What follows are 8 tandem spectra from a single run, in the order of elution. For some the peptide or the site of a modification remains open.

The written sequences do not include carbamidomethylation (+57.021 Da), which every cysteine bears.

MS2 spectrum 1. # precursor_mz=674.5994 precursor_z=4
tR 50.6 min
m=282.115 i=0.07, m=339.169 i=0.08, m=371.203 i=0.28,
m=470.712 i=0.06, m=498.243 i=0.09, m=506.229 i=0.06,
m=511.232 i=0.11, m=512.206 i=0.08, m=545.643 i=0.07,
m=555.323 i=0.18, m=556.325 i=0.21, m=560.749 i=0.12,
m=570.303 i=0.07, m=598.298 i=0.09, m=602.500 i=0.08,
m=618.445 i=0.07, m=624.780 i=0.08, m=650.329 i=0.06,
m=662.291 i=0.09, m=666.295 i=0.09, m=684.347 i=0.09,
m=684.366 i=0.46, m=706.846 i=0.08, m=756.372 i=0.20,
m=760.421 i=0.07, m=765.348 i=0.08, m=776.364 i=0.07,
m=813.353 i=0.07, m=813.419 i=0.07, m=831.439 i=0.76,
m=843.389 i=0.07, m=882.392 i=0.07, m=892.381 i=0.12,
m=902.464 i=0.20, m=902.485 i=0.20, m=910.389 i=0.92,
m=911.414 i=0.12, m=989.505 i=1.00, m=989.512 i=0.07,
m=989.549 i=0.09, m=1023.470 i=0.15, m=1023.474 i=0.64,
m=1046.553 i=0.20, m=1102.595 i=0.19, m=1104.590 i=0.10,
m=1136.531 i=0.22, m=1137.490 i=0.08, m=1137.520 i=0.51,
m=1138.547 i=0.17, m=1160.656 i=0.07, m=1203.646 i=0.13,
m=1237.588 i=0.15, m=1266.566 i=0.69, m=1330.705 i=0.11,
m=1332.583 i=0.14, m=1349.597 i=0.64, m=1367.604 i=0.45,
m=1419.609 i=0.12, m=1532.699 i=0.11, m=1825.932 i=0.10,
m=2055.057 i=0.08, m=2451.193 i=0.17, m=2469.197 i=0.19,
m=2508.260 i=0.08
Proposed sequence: LIPTASHTDAEINETLSAFEAIHSK - 0.90
Chemical formula: C118H187N31O41
Calculated mass: 2694.3501 Da
Bonds covered: 9 of 24
Precursor neutral mass: 2694.368 Da
Stretches of unproven order: P3-E14, A21-I22, H23-K25
Fragment assignments:
m=282.115 i=0.07 [none], m=339.169 i=0.08 [none], m=371.203 i=0.28 [y3],
m=470.712 i=0.06 [none], m=498.243 i=0.09 [none], m=506.229 i=0.06 [none],
m=511.232 i=0.11 [none], m=512.206 i=0.08 [none], m=545.643 i=0.07 [none],
m=555.323 i=0.18 [y5], m=556.325 i=0.21 [none], m=560.749 i=0.12 [none],
m=570.303 i=0.07 [none], m=598.298 i=0.09 [none], m=602.500 i=0.08 [none],
m=618.445 i=0.07 [none], m=624.780 i=0.08 [none], m=650.329 i=0.06 [none],
m=662.291 i=0.09 [none], m=666.295 i=0.09 [none], m=684.347 i=0.09 [none],
m=684.366 i=0.46 [y6], m=706.846 i=0.08 [none], m=756.372 i=0.20 [none],
m=760.421 i=0.07 [none], m=765.348 i=0.08 [none], m=776.364 i=0.07 [none],
m=813.353 i=0.07 [none], m=813.419 i=0.07 [y7-H2O], m=831.439 i=0.76 [y7],
m=843.389 i=0.07 [none], m=882.392 i=0.07 [none], m=892.381 i=0.12 [none],
m=902.464 i=0.20 [y8], m=902.485 i=0.20 [none], m=910.389 i=0.92 [none],
m=911.414 i=0.12 [none], m=989.505 i=1.00 [y9], m=989.512 i=0.07 [none],
m=989.549 i=0.09 [none], m=1023.470 i=0.15 [none], m=1023.474 i=0.64 [none],
m=1046.553 i=0.20 [none], m=1102.595 i=0.19 [y10], m=1104.590 i=0.10 [none],
m=1136.531 i=0.22 [none], m=1137.490 i=0.08 [none], m=1137.520 i=0.51 [none],
m=1138.547 i=0.17 [none], m=1160.656 i=0.07 [none], m=1203.646 i=0.13 [y11],
m=1237.588 i=0.15 [none], m=1266.566 i=0.69 [none], m=1330.705 i=0.11 [none],
m=1332.583 i=0.14 [none], m=1349.597 i=0.64 [none], m=1367.604 i=0.45 [none],
m=1419.609 i=0.12 [none], m=1532.699 i=0.11 [none], m=1825.932 i=0.10 [none],
m=2055.057 i=0.08 [none], m=2451.193 i=0.17 [y23-H2O], m=2469.197 i=0.19 [y23],
m=2508.260 i=0.08 [none]

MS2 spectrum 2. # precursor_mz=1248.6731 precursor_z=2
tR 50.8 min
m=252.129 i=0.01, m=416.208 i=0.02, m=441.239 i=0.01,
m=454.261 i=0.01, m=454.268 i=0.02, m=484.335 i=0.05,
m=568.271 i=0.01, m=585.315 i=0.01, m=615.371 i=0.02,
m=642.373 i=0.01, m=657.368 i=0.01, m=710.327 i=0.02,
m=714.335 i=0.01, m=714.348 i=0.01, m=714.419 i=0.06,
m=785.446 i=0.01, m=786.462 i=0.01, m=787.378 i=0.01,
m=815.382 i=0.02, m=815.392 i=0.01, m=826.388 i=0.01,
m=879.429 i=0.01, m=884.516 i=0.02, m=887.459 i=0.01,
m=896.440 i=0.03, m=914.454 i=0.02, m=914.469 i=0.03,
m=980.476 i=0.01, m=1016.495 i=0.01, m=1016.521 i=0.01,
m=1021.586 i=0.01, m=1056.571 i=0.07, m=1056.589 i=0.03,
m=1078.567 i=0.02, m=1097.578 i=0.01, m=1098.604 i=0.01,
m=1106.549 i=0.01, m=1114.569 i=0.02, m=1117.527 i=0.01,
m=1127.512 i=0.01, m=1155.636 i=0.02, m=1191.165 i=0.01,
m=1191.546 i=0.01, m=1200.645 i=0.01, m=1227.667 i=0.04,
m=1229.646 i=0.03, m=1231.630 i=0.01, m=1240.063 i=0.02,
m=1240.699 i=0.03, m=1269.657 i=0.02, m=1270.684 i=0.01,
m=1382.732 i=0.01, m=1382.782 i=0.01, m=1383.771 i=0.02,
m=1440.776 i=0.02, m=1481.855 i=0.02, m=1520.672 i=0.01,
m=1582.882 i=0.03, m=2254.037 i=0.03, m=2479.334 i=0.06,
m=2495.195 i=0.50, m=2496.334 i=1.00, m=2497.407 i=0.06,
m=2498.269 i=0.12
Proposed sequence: LQESQGATVTVINVGDVATEPVIR - 0.90
Chemical formula: C107H182N30O38
Calculated mass: 2495.3231 Da
Bonds covered: 11 of 23
Precursor neutral mass: 2495.332 Da
Stretches of unproven order: L1-A7, G15-D16, T19-R24
Fragment assignments:
m=252.129 i=0.01 [none], m=416.208 i=0.02 [none], m=441.239 i=0.01 [none],
m=454.261 i=0.01 [none], m=454.268 i=0.02 [none], m=484.335 i=0.05 [none],
m=568.271 i=0.01 [b5-H2O], m=585.315 i=0.01 [none], m=615.371 i=0.02 [none],
m=642.373 i=0.01 [none], m=657.368 i=0.01 [none], m=710.327 i=0.02 [none],
m=714.335 i=0.01 [none], m=714.348 i=0.01 [b7], m=714.419 i=0.06 [y6],
m=785.446 i=0.01 [y7], m=786.462 i=0.01 [none], m=787.378 i=0.01 [none],
m=815.382 i=0.02 [none], m=815.392 i=0.01 [b8], m=826.388 i=0.01 [none],
m=879.429 i=0.01 [none], m=884.516 i=0.02 [y8], m=887.459 i=0.01 [none],
m=896.440 i=0.03 [b9-H2O], m=914.454 i=0.02 [b9], m=914.469 i=0.03 [none],
m=980.476 i=0.01 [none], m=1016.495 i=0.01 [none], m=1016.521 i=0.01 [none],
m=1021.586 i=0.01 [none], m=1056.571 i=0.07 [y10], m=1056.589 i=0.03 [none],
m=1078.567 i=0.02 [none], m=1097.578 i=0.01 [none], m=1098.604 i=0.01 [none],
m=1106.549 i=0.01 [none], m=1114.569 i=0.02 [b11], m=1117.527 i=0.01 [none],
m=1127.512 i=0.01 [none], m=1155.636 i=0.02 [y11], m=1191.165 i=0.01 [none],
m=1191.546 i=0.01 [none], m=1200.645 i=0.01 [none], m=1227.667 i=0.04 [b12],
m=1229.646 i=0.03 [none], m=1231.630 i=0.01 [none], m=1240.063 i=0.02 [none],
m=1240.699 i=0.03 [none], m=1269.657 i=0.02 [y12], m=1270.684 i=0.01 [none],
m=1382.732 i=0.01 [none], m=1382.782 i=0.01 [y13], m=1383.771 i=0.02 [none],
m=1440.776 i=0.02 [b14], m=1481.855 i=0.02 [y14], m=1520.672 i=0.01 [none],
m=1582.882 i=0.03 [y15], m=2254.037 i=0.03 [none], m=2479.334 i=0.06 [none],
m=2495.195 i=0.50 [none], m=2496.334 i=1.00 [p], m=2497.407 i=0.06 [none],
m=2498.269 i=0.12 [none]

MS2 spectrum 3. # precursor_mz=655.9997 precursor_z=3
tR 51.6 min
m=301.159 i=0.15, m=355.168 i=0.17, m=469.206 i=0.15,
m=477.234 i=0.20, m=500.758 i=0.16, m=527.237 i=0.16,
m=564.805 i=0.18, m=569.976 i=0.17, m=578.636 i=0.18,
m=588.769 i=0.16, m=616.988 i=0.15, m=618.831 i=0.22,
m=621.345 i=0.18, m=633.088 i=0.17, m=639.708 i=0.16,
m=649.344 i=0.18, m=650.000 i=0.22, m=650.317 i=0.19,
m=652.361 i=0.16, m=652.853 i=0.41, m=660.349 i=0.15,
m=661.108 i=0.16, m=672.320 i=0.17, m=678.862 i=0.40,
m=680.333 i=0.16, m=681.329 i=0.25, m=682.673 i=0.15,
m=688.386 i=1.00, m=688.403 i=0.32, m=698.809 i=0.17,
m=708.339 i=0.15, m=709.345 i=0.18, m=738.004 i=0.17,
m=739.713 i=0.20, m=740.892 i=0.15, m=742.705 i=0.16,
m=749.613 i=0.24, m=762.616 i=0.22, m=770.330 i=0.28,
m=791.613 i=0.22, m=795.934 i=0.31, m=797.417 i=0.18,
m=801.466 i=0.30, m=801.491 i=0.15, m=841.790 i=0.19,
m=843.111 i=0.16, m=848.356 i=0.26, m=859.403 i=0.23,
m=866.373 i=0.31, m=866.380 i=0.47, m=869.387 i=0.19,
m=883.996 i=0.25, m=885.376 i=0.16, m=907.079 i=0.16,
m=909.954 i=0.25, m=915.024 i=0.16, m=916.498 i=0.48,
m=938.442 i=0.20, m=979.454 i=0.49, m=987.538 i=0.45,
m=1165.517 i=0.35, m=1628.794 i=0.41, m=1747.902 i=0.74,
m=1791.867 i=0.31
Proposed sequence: MKFTDDQIADIGEEIIK - 0.90
Chemical formula: C86H140N20O30S
Calculated mass: 1964.9765 Da
Bonds covered: 5 of 16
Precursor neutral mass: 1964.977 Da
Stretches of unproven order: M1-Q7, G12-K17
Fragment assignments:
m=301.159 i=0.15 [none], m=355.168 i=0.17 [none], m=469.206 i=0.15 [none],
m=477.234 i=0.20 [none], m=500.758 i=0.16 [none], m=527.237 i=0.16 [none],
m=564.805 i=0.18 [none], m=569.976 i=0.17 [none], m=578.636 i=0.18 [none],
m=588.769 i=0.16 [none], m=616.988 i=0.15 [none], m=618.831 i=0.22 [none],
m=621.345 i=0.18 [none], m=633.088 i=0.17 [none], m=639.708 i=0.16 [none],
m=649.344 i=0.18 [none], m=650.000 i=0.22 [p-H2O^3], m=650.317 i=0.19 [p-NH3^3],
m=652.361 i=0.16 [none], m=652.853 i=0.41 [none], m=660.349 i=0.15 [none],
m=661.108 i=0.16 [none], m=672.320 i=0.17 [none], m=678.862 i=0.40 [none],
m=680.333 i=0.16 [none], m=681.329 i=0.25 [none], m=682.673 i=0.15 [none],
m=688.386 i=1.00 [y6], m=688.403 i=0.32 [none], m=698.809 i=0.17 [none],
m=708.339 i=0.15 [none], m=709.345 i=0.18 [none], m=738.004 i=0.17 [none],
m=739.713 i=0.20 [none], m=740.892 i=0.15 [none], m=742.705 i=0.16 [none],
m=749.613 i=0.24 [none], m=762.616 i=0.22 [none], m=770.330 i=0.28 [none],
m=791.613 i=0.22 [none], m=795.934 i=0.31 [none], m=797.417 i=0.18 [none],
m=801.466 i=0.30 [y7], m=801.491 i=0.15 [none], m=841.790 i=0.19 [none],
m=843.111 i=0.16 [none], m=848.356 i=0.26 [b7-H2O], m=859.403 i=0.23 [none],
m=866.373 i=0.31 [b7], m=866.380 i=0.47 [none], m=869.387 i=0.19 [none],
m=883.996 i=0.25 [none], m=885.376 i=0.16 [none], m=907.079 i=0.16 [none],
m=909.954 i=0.25 [none], m=915.024 i=0.16 [none], m=916.498 i=0.48 [y8],
m=938.442 i=0.20 [none], m=979.454 i=0.49 [b8], m=987.538 i=0.45 [y9],
m=1165.517 i=0.35 [b10], m=1628.794 i=0.41 [none], m=1747.902 i=0.74 [none],
m=1791.867 i=0.31 [none]

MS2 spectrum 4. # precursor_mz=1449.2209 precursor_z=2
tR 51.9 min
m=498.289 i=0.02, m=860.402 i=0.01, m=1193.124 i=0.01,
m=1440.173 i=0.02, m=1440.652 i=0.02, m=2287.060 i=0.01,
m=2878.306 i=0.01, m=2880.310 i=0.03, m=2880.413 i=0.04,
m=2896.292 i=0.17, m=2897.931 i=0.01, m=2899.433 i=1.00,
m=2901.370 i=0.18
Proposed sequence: EVVGIIPEDYVEISSYKDYPYYQK - 0.60
Precursor neutral mass: 2896.427 Da
Fragment assignments:
m=498.289 i=0.02 [b5], m=860.402 i=0.01 [none], m=1193.124 i=0.01 [none],
m=1440.173 i=0.02 [none], m=1440.652 i=0.02 [none], m=2287.060 i=0.01 [y18],
m=2878.306 i=0.01 [none], m=2880.310 i=0.03 [none], m=2880.413 i=0.04 [none],
m=2896.292 i=0.17 [none], m=2897.931 i=0.01 [none], m=2899.433 i=1.00 [none],
m=2901.370 i=0.18 [none]

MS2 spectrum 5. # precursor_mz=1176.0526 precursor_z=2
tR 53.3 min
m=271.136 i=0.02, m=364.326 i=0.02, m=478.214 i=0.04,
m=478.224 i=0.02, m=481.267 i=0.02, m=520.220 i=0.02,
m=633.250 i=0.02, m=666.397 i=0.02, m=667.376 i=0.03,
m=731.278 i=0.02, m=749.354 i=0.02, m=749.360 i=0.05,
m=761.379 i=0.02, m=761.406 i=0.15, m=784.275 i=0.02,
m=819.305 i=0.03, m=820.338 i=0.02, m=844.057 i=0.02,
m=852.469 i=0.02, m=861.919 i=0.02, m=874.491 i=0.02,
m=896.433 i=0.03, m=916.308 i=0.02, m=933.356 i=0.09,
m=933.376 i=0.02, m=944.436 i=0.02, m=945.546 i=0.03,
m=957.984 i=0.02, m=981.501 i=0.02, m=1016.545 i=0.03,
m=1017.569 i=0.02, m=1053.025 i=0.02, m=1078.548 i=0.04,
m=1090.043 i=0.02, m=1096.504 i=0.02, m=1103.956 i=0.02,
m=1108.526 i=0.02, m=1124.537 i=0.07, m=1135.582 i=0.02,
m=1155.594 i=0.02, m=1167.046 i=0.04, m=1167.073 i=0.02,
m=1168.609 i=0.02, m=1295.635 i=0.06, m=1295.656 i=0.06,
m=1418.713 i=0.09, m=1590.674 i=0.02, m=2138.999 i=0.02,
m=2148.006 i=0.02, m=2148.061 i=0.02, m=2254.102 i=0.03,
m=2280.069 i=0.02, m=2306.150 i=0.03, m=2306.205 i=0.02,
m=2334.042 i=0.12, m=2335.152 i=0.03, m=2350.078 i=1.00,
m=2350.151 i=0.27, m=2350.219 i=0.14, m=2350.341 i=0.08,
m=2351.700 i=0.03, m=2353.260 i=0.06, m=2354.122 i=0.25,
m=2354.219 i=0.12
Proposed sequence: AMQAACDANPSSMAAILGLDDTK - 0.90
Chemical formula: C95H159N27O36S3
Calculated mass: 2350.0603 Da
Bonds covered: 6 of 22
Precursor neutral mass: 2350.091 Da
Stretches of unproven order: A1-C6, D7-A8, P10-A15, L17-L19, D20-K23
Fragment assignments:
m=271.136 i=0.02 [none], m=364.326 i=0.02 [none], m=478.214 i=0.04 [y4],
m=478.224 i=0.02 [none], m=481.267 i=0.02 [none], m=520.220 i=0.02 [none],
m=633.250 i=0.02 [b6], m=666.397 i=0.02 [none], m=667.376 i=0.03 [none],
m=731.278 i=0.02 [none], m=749.354 i=0.02 [none], m=749.360 i=0.05 [none],
m=761.379 i=0.02 [none], m=761.406 i=0.15 [y7], m=784.275 i=0.02 [none],
m=819.305 i=0.03 [b8], m=820.338 i=0.02 [none], m=844.057 i=0.02 [none],
m=852.469 i=0.02 [none], m=861.919 i=0.02 [none], m=874.491 i=0.02 [y8],
m=896.433 i=0.03 [none], m=916.308 i=0.02 [none], m=933.356 i=0.09 [b9],
m=933.376 i=0.02 [none], m=944.436 i=0.02 [none], m=945.546 i=0.03 [none],
m=957.984 i=0.02 [none], m=981.501 i=0.02 [none], m=1016.545 i=0.03 [none],
m=1017.569 i=0.02 [none], m=1053.025 i=0.02 [none], m=1078.548 i=0.04 [none],
m=1090.043 i=0.02 [none], m=1096.504 i=0.02 [none], m=1103.956 i=0.02 [none],
m=1108.526 i=0.02 [none], m=1124.537 i=0.07 [none], m=1135.582 i=0.02 [none],
m=1155.594 i=0.02 [none], m=1167.046 i=0.04 [p-H2O^2], m=1167.073 i=0.02 [none],
m=1168.609 i=0.02 [none], m=1295.635 i=0.06 [none], m=1295.656 i=0.06 [none],
m=1418.713 i=0.09 [y14], m=1590.674 i=0.02 [b16], m=2138.999 i=0.02 [none],
m=2148.006 i=0.02 [none], m=2148.061 i=0.02 [none], m=2254.102 i=0.03 [none],
m=2280.069 i=0.02 [none], m=2306.150 i=0.03 [none], m=2306.205 i=0.02 [none],
m=2334.042 i=0.12 [none], m=2335.152 i=0.03 [none], m=2350.078 i=1.00 [none],
m=2350.151 i=0.27 [none], m=2350.219 i=0.14 [none], m=2350.341 i=0.08 [none],
m=2351.700 i=0.03 [none], m=2353.260 i=0.06 [none], m=2354.122 i=0.25 [none],
m=2354.219 i=0.12 [none]

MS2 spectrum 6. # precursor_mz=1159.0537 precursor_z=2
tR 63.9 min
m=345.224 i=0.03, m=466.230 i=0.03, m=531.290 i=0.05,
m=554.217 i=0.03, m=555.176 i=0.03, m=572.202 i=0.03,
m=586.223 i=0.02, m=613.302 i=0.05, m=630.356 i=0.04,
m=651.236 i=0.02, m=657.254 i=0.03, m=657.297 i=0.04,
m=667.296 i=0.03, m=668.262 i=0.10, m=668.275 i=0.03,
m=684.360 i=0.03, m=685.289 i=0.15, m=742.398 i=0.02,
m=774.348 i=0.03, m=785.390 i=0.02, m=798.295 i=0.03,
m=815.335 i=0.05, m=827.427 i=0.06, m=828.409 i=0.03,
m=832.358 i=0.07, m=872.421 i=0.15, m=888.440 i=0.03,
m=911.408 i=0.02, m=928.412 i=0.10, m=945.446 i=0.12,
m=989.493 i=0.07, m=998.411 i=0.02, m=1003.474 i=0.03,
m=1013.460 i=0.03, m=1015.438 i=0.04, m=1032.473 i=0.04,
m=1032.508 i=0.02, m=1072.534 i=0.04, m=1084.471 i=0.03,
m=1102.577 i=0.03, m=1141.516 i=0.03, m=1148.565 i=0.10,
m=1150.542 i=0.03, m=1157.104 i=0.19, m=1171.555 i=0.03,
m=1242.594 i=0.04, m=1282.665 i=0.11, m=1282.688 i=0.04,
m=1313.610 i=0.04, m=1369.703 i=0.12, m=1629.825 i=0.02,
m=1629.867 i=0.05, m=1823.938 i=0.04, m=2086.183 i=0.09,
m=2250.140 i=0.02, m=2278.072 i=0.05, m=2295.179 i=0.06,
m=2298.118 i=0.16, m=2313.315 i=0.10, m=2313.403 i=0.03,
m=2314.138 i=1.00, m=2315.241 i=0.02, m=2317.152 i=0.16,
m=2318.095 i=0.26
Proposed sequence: YFNELTNMAMLTEEVGEVAR - 0.90
Chemical formula: C100H157N25O34S2
Calculated mass: 2316.0766 Da
Bonds covered: 9 of 19
Precursor neutral mass: 2316.093 Da
Stretches of unproven order: Y1-E4, T6-A9, G16-E17, V18-R20
Fragment assignments:
m=345.224 i=0.03 [y3], m=466.230 i=0.03 [none], m=531.290 i=0.05 [y5],
m=554.217 i=0.03 [b4], m=555.176 i=0.03 [none], m=572.202 i=0.03 [none],
m=586.223 i=0.02 [none], m=613.302 i=0.05 [none], m=630.356 i=0.04 [y6],
m=651.236 i=0.02 [none], m=657.254 i=0.03 [none], m=657.297 i=0.04 [none],
m=667.296 i=0.03 [b5], m=668.262 i=0.10 [none], m=668.275 i=0.03 [none],
m=684.360 i=0.03 [none], m=685.289 i=0.15 [none], m=742.398 i=0.02 [none],
m=774.348 i=0.03 [none], m=785.390 i=0.02 [none], m=798.295 i=0.03 [none],
m=815.335 i=0.05 [none], m=827.427 i=0.06 [none], m=828.409 i=0.03 [none],
m=832.358 i=0.07 [none], m=872.421 i=0.15 [none], m=888.440 i=0.03 [y8],
m=911.408 i=0.02 [none], m=928.412 i=0.10 [none], m=945.446 i=0.12 [none],
m=989.493 i=0.07 [y9], m=998.411 i=0.02 [none], m=1003.474 i=0.03 [none],
m=1013.460 i=0.03 [none], m=1015.438 i=0.04 [none], m=1032.473 i=0.04 [none],
m=1032.508 i=0.02 [none], m=1072.534 i=0.04 [none], m=1084.471 i=0.03 [b9],
m=1102.577 i=0.03 [y10], m=1141.516 i=0.03 [none], m=1148.565 i=0.10 [none],
m=1150.542 i=0.03 [p-NH3^2], m=1157.104 i=0.19 [none], m=1171.555 i=0.03 [none],
m=1242.594 i=0.04 [none], m=1282.665 i=0.11 [none], m=1282.688 i=0.04 [none],
m=1313.610 i=0.04 [none], m=1369.703 i=0.12 [none], m=1629.825 i=0.02 [none],
m=1629.867 i=0.05 [none], m=1823.938 i=0.04 [none], m=2086.183 i=0.09 [none],
m=2250.140 i=0.02 [none], m=2278.072 i=0.05 [none], m=2295.179 i=0.06 [none],
m=2298.118 i=0.16 [none], m=2313.315 i=0.10 [none], m=2313.403 i=0.03 [none],
m=2314.138 i=1.00 [none], m=2315.241 i=0.02 [none], m=2317.152 i=0.16 [none],
m=2318.095 i=0.26 [none]

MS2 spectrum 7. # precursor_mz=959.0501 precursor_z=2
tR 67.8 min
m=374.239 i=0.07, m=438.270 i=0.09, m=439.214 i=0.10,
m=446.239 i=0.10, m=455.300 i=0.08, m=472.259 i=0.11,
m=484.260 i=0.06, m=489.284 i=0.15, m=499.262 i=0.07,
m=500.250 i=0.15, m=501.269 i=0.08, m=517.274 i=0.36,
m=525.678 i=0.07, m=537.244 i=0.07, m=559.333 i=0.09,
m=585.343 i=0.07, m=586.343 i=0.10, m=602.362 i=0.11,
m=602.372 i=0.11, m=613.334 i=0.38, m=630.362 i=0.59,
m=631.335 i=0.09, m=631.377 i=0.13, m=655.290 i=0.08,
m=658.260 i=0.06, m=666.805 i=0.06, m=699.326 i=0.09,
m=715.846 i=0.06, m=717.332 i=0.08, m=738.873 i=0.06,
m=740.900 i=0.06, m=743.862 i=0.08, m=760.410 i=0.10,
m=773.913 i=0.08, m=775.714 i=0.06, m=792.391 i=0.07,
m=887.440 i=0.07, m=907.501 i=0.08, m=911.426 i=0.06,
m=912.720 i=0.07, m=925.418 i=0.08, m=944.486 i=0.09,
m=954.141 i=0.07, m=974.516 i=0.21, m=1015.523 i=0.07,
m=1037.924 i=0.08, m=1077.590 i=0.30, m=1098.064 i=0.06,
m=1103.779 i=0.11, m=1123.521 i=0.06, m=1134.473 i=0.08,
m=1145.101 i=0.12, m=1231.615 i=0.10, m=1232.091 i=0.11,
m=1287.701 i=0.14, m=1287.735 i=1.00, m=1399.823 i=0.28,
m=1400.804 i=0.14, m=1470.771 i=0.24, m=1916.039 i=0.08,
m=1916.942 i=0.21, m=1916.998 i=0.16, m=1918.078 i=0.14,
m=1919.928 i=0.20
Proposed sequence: ANALFLPIGIINAGIEYK - 0.90
Chemical formula: C91H145N21O24
Calculated mass: 1916.0771 Da
Bonds covered: 5 of 17
Precursor neutral mass: 1916.086 Da
Stretches of unproven order: A1-F5, P7-I8, G9-I10, I11-I15, E16-K18
Fragment assignments:
m=374.239 i=0.07 [internal-LFL], m=438.270 i=0.09 [none], m=439.214 i=0.10 [y3],
m=446.239 i=0.10 [internal-NALF], m=455.300 i=0.08 [none], m=472.259 i=0.11 [none],
m=484.260 i=0.06 [none], m=489.284 i=0.15 [none], m=499.262 i=0.07 [b5-H2O],
m=500.250 i=0.15 [b5-NH3], m=501.269 i=0.08 [none], m=517.274 i=0.36 [b5],
m=525.678 i=0.07 [none], m=537.244 i=0.07 [none], m=559.333 i=0.09 [none],
m=585.343 i=0.07 [none], m=586.343 i=0.10 [none], m=602.362 i=0.11 [a6],
m=602.372 i=0.11 [none], m=613.334 i=0.38 [b6-NH3], m=630.362 i=0.59 [b6],
m=631.335 i=0.09 [none], m=631.377 i=0.13 [none], m=655.290 i=0.08 [none],
m=658.260 i=0.06 [none], m=666.805 i=0.06 [none], m=699.326 i=0.09 [none],
m=715.846 i=0.06 [none], m=717.332 i=0.08 [none], m=738.873 i=0.06 [none],
m=740.900 i=0.06 [none], m=743.862 i=0.08 [none], m=760.410 i=0.10 [none],
m=773.913 i=0.08 [none], m=775.714 i=0.06 [none], m=792.391 i=0.07 [none],
m=887.440 i=0.07 [none], m=907.501 i=0.08 [y8], m=911.426 i=0.06 [none],
m=912.720 i=0.07 [none], m=925.418 i=0.08 [none], m=944.486 i=0.09 [none],
m=954.141 i=0.07 [none], m=974.516 i=0.21 [none], m=1015.523 i=0.07 [none],
m=1037.924 i=0.08 [none], m=1077.590 i=0.30 [y10], m=1098.064 i=0.06 [none],
m=1103.779 i=0.11 [none], m=1123.521 i=0.06 [none], m=1134.473 i=0.08 [none],
m=1145.101 i=0.12 [none], m=1231.615 i=0.10 [none], m=1232.091 i=0.11 [none],
m=1287.701 i=0.14 [none], m=1287.735 i=1.00 [y12], m=1399.823 i=0.28 [none],
m=1400.804 i=0.14 [y13], m=1470.771 i=0.24 [none], m=1916.039 i=0.08 [none],
m=1916.942 i=0.21 [none], m=1916.998 i=0.16 [none], m=1918.078 i=0.14 [none],
m=1919.928 i=0.20 [none]

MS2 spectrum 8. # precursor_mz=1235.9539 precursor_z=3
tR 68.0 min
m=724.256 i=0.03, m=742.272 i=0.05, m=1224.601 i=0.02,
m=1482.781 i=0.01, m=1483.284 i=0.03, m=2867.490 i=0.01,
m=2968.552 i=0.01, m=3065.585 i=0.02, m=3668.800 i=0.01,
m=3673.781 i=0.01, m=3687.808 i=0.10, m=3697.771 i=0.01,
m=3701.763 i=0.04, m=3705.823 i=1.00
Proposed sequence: ESM(ox)YNTPPVFPVYASLLTLQHLENNGGIAAAESR - 0.60
Precursor neutral mass: 3704.840 Da
Fragment assignments:
m=724.256 i=0.03 [b6-H2O], m=742.272 i=0.05 [b6], m=1224.601 i=0.02 [none],
m=1482.781 i=0.01 [y28^2], m=1483.284 i=0.03 [y28^2 isotope], m=2867.490 i=0.01 [y27],
m=2968.552 i=0.01 [none], m=3065.585 i=0.02 [y29], m=3668.800 i=0.01 [none],
m=3673.781 i=0.01 [none], m=3687.808 i=0.10 [none], m=3697.771 i=0.01 [none],
m=3701.763 i=0.04 [none], m=3705.823 i=1.00 [p]

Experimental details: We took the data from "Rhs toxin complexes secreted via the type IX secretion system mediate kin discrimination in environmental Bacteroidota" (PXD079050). Sample origin: Chryseobacterium nematophagum. Sample details: material: culture supernatant (secreted proteins); time: overnight culture; extract: TCA precipitation. Cleaved with trypsin. Measurements were performed with timsTOF HT as the instrument.